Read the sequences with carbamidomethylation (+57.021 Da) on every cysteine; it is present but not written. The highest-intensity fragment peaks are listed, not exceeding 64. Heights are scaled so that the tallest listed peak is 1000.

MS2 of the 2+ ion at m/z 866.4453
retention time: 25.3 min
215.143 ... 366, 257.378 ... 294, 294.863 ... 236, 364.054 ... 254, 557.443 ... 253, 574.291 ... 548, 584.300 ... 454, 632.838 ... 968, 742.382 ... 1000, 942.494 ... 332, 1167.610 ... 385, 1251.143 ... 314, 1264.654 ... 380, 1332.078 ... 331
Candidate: AGAGPGGPPQK(lac)PAPSSQR (prob. 0.40); another sequence or form (prob. 0.60)
Observed mass: 1730.876 Da
Fragment assignments: 574.29: y5, 742.38: y7, 942.49: y8, 1167.61: y10, 584.30: y10 2+, 1264.65: y11, 632.84: y11 2+

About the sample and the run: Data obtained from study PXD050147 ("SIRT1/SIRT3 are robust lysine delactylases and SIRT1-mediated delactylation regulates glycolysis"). The sample analysed here came from Homo sapiens. Sample conditions: strain: HepG2; material: cells; health: hepatoblastoma; genotype: wild type; extract: lysine lactylation peptide enrichment (pan anti-Kla). Protein cleavage by trypsin. Mass spectrometer: Q Exactive HF. Fragmentation method: HCD.